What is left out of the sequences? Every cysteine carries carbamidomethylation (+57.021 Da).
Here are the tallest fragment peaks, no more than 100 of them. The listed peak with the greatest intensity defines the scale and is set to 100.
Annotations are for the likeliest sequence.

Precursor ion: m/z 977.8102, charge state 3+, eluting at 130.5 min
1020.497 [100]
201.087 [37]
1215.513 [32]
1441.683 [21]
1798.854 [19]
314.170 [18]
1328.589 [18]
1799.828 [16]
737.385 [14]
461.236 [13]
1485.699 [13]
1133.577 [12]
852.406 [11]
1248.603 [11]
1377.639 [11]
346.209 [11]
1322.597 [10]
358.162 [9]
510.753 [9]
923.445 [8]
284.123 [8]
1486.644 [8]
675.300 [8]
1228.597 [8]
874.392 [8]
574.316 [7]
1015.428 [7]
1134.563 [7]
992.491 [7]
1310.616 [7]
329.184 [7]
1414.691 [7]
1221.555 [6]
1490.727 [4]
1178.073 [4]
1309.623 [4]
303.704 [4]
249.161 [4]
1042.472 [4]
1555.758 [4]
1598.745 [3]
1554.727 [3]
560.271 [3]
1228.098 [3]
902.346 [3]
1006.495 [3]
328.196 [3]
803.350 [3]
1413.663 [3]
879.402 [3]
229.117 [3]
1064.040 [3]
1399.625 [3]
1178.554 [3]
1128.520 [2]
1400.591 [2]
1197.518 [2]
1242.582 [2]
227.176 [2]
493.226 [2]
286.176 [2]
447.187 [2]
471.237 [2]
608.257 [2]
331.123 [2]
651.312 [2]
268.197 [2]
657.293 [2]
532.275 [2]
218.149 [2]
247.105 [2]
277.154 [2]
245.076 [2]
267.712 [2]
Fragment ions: 201.087 b2 | 218.149 y2 | 227.176 int(IL) | 229.117 int(DL) | 245.076 int(ED) | 249.161 int(IY-CO) | 277.154 int(IY) | 284.123 int(PAD) | 286.176 a3 | 314.170 b3 | 328.196 y3-H2O | 329.184 y3-NH3 | 331.123 int(TND) | 346.209 y3 | 358.162 int(IED) | 447.187 int(PADY) | 461.236 y4 | 510.753 y9(2+) | 560.271 b5-H2O | 574.316 y5 | 675.300 b6-NH3 | 737.385 y6 | 852.406 y7 | 923.445 y8 | 1006.495 y18(2+) | 1020.497 y9 | 1133.577 y10 | 1197.518 b11-H2O | 1215.513 b11 | 1228.098 y22(2+) | 1228.597 y22(2+)+i | 1248.603 y11 | 1309.623 y23(2+) | 1328.589 b12 | 1377.639 y12 | 1441.683 b13 | 1490.727 y13 | 1798.854 b16
What it could be: {"AEIYTNDLGTDILIEDIPADYLDQAK plus a sodium ion in place of a proton (+21.982 Da), site not determined": 0.90}
Protein: Elongation factor G (fusA, Q8DVV4); Location: 183-208; Measured neutral mass: 2930.409 Da

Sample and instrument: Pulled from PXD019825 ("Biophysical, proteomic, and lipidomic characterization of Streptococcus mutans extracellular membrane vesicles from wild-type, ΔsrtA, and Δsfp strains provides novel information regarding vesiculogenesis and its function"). Origin (species): Streptococcus mutans serotype C. Conditions of this sample: material: cytoplasmic membrane; medium: Terleckyj defined medium; genotype: srtA deletion. The proteins underwent trypsin digestion. MS used: Q Exactive HF.